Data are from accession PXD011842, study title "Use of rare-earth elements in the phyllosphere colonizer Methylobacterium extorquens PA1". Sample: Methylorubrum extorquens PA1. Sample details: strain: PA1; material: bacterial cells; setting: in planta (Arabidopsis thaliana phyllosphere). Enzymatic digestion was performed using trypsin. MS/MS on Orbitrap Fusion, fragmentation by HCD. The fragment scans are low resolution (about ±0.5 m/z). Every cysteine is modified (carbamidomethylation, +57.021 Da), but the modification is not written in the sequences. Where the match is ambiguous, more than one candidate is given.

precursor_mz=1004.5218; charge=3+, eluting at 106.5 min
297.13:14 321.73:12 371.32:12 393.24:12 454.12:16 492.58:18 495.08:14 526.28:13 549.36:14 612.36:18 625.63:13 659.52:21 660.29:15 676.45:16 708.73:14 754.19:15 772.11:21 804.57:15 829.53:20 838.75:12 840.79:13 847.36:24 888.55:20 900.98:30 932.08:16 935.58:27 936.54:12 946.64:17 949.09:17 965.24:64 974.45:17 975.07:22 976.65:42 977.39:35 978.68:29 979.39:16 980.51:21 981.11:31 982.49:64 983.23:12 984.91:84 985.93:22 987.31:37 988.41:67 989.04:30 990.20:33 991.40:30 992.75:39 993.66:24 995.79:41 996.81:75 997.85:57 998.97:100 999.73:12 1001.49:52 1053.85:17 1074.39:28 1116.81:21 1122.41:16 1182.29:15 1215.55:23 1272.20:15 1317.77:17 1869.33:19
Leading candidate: LGLSPAETIAVGDGANDLPMLGEAGLGVAFR
Match confidence: 90%
Also possible: -
Elemental formula: C132H215N35O43S
Monoisotopic mass: 3010.5434 Da
Precursor mass error: +0.1 ppm
Cleavages seen: 7 of 30
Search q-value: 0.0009
Neutral mass: 3010.544 Da
Matched peaks:
297.13 14 n/a
321.73 12 n/a
371.32 12 b4+
393.24 12 y3+
454.12 16 n/a
492.58 18 n/a
495.08 14 n/a
526.28 13 n/a
549.36 14 y5+
612.36 18 n/a
625.63 13 n/a
659.52 21 y13++
660.29 15 n/a
676.45 16 n/a
708.73 14 n/a
754.19 15 n/a
772.11 21 n/a
804.57 15 n/a
829.53 20 n/a
838.75 12 n/a
840.79 13 n/a
847.36 24 n/a
888.55 20 n/a
900.98 30 n/a
932.08 16 n/a
935.58 27 b10-H2O+
936.54 12 b10-H2O+ isotope
946.64 17 n/a
949.09 17 n/a
965.24 64 n/a
974.45 17 n/a
975.07 22 n/a
976.65 42 y10+
977.39 35 n/a
978.68 29 n/a
979.39 16 n/a
980.51 21 y20++
981.11 31 n/a
982.49 64 n/a
983.23 12 n/a
984.91 84 n/a
985.93 22 n/a
987.31 37 n/a
988.41 67 n/a
989.04 30 n/a
990.20 33 n/a
991.40 30 n/a
992.75 39 n/a
993.66 24 n/a
995.79 41 n/a
996.81 75 n/a
997.85 57 n/a
998.97 100 n/a
999.73 12 n/a
1001.49 52 n/a
1053.85 17 n/a
1074.39 28 n/a
1116.81 21 n/a
1122.41 16 y23++
1182.29 15 n/a
1215.55 23 n/a
1272.20 15 n/a
1317.77 17 y13+
1869.33 19 n/a